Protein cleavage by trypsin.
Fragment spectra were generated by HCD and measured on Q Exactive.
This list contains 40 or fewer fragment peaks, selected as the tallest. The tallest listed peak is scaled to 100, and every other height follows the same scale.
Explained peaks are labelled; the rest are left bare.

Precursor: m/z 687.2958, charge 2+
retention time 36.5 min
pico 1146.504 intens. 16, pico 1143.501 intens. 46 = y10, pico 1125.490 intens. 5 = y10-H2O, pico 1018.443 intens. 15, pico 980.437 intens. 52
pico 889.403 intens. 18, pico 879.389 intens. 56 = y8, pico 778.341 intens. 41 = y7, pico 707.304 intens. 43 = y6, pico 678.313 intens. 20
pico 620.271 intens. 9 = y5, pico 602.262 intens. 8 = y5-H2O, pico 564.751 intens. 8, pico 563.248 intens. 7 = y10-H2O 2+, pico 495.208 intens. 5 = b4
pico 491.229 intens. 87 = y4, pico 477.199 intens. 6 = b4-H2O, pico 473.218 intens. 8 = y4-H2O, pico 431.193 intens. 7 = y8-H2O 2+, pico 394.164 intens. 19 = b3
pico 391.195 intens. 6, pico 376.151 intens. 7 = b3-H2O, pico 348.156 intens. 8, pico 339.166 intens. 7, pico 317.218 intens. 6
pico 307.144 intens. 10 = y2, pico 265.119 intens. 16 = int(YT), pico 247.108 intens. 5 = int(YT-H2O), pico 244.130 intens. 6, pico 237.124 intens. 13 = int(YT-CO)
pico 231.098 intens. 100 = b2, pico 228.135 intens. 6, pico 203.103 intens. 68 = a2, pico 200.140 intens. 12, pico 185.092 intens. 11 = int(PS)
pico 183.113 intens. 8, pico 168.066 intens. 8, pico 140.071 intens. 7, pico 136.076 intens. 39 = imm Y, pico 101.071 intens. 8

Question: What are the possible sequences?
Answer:
1) TEYTTASEPSC(cam)K	99%

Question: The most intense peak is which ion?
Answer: Ion b2 is the peak at m/z 231.098: the first 2 residues (TE), charge 1+.